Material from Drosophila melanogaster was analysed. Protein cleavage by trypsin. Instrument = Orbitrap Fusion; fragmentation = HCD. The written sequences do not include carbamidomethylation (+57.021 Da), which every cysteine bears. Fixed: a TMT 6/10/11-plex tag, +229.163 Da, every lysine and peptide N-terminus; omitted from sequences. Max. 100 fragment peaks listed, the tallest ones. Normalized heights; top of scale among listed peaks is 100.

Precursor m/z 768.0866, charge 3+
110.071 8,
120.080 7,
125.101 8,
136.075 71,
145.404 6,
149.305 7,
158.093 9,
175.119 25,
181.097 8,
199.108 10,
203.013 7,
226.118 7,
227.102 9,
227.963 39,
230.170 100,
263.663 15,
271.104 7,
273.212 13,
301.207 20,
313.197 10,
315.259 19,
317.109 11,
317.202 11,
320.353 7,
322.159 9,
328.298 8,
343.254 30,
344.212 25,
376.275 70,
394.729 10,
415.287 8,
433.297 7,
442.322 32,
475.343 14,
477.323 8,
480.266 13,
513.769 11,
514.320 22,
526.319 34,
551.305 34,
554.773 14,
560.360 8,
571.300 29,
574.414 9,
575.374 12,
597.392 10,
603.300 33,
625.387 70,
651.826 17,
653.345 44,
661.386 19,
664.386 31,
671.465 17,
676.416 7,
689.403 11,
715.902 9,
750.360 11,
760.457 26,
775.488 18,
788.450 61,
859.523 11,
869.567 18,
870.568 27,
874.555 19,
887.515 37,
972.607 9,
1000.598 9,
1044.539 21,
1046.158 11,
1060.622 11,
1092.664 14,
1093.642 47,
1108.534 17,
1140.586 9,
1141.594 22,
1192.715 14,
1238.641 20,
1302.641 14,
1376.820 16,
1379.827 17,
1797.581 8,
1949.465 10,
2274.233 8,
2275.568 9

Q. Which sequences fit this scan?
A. APQVYVLPPPEEEM(ox)TK
Probability correct: 99%

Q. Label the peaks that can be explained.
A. 136.075 Imm-Y | 230.170 tag ion | 273.212 a_1 | 301.207 b_1 | 376.275 y_1 | 477.323 y_2 | 526.319 b_3 | 554.773 y_7++ | 560.360 y_3-CH4SO | 571.300 y_8-CH4SO++ | 597.392 a_4 | 603.300 y_8++ | 625.387 b_4 | 651.826 y_9++ | 689.403 y_4-CH4SO | 760.457 a_5 | 788.450 b_5 | 859.523 a_6 | 887.515 b_6 | 972.607 a_7 | 1000.598 b_7 | 1044.539 y_7-CH4SO | 1108.534 y_7 | 1141.594 y_8-CH4SO | 1238.641 y_9-CH4SO | 1302.641 y_9

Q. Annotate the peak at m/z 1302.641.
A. m/z 1302.641 corresponds to y_9, i.e. the last 9 residues (PPPEEEMTK), charge 1+.